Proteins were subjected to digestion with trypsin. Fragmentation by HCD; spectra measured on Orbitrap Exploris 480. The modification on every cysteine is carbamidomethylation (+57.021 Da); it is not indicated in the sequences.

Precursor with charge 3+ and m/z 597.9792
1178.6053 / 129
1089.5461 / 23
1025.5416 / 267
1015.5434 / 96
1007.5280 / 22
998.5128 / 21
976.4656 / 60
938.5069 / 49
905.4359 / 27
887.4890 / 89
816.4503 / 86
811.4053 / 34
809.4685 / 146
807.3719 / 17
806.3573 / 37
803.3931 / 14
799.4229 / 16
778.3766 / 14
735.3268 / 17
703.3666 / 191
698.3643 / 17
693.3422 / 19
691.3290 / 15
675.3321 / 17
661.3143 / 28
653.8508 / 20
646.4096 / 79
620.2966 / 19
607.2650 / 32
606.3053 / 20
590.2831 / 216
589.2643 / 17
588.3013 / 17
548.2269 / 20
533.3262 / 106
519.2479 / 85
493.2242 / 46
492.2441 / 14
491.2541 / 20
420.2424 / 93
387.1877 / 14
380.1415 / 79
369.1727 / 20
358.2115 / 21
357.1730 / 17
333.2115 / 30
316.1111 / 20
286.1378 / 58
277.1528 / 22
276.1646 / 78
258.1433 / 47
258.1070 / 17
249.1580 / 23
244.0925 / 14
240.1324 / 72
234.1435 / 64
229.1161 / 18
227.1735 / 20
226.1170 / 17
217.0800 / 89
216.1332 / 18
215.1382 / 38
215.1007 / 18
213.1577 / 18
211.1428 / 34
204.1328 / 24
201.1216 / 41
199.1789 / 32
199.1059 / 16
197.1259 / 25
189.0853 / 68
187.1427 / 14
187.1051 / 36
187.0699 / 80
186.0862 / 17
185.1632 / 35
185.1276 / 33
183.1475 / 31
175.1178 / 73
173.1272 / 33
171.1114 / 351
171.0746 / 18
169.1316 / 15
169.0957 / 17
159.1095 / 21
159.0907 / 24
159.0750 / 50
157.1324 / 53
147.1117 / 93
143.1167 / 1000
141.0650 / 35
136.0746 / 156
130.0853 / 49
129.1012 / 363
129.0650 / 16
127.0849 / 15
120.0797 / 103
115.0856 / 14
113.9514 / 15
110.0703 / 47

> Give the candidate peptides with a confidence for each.
AVDAEKYQALLANETR
Estimated confidence: 99%

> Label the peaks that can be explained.
y1 +R 175.1178
y2 +T 276.1646
y4 +NE 519.2479
y5 +A 590.2831
y6 +L 703.3666
y7 +L 816.4503
y8 +A 887.4890
y9 +Q 1015.5434
y10 +Y 1178.6053
y11^2+ +K 653.8508
y14^2+ +DAE 811.4053
b2 +AV 171.1114
b3 +D 286.1378
b4 +A 357.1730
b8 905.4359
b9 +A 976.4656
b10 +L 1089.5461
y7-NH3 799.4229
y9-NH3 998.5128
a2 143.1167
a3 258.1433
AL-CO internal 157.1324
DA-CO internal 159.0750
AL internal 185.1276
AN internal 186.0862
DA internal 187.0699
VD-CO internal 187.1051
LL-CO internal 199.1789
VD internal 215.1007
LL internal 227.1735
NE internal 244.0925
DAE internal 316.1111
KYQA internal 491.2541
AEKY internal 492.2441
Imm-Y 136.0746

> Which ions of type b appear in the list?
b2, b3, b4, b8, b9 and b10.